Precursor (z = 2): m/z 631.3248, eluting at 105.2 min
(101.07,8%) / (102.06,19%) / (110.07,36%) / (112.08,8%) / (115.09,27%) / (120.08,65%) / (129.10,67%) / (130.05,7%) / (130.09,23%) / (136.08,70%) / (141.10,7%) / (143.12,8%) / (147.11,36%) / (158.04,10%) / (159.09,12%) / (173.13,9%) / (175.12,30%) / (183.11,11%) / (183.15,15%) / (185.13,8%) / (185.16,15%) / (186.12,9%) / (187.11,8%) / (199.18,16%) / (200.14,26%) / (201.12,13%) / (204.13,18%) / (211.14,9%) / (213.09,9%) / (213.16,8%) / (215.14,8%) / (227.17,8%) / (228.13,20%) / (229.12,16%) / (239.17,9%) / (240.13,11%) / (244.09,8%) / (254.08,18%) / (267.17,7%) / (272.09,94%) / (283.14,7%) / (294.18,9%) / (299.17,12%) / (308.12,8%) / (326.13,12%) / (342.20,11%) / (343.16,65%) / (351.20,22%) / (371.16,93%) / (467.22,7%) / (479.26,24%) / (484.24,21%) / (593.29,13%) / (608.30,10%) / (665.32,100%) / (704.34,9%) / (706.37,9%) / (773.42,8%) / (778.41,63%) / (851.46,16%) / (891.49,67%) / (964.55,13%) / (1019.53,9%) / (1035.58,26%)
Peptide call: [+27.9949]-ENVLIGEGAGFK (90%)
Chemical formula: C56H88N14O19
Error: +0.0 ppm
Backbone bonds with an ion: 10 of 11
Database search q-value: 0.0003
Protein: Medium-chain specific acyl-CoA dehydrogenase, mitochondrial (Acadm, P45952)
Measured neutral mass: 1260.635 Da
Order not fixed by the main ion series: G8-A9
Marked peaks:
102.06 imm E
120.08 imm F
129.10 y1-H2O
130.05 a1
130.09 y1-NH3
147.11 y1
158.04 b1
185.16 int. VL-CO
199.18 int. LI-CO
213.16 int. VL
227.17 int. LI
244.09 a2
254.08 b2-H2O
272.09 b2
294.18 y2
343.16 a3
351.20 y3
371.16 b3
479.26 y5
484.24 b4
608.30 y6
665.32 y7
778.41 y8
891.49 y9

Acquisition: Sample source (organism): Mus musculus. The sample: genotype: wild type; material: heart; extract: integral membrane fraction (carbonate-extracted); time: adult. The protein sample was treated with trypsin for digestion.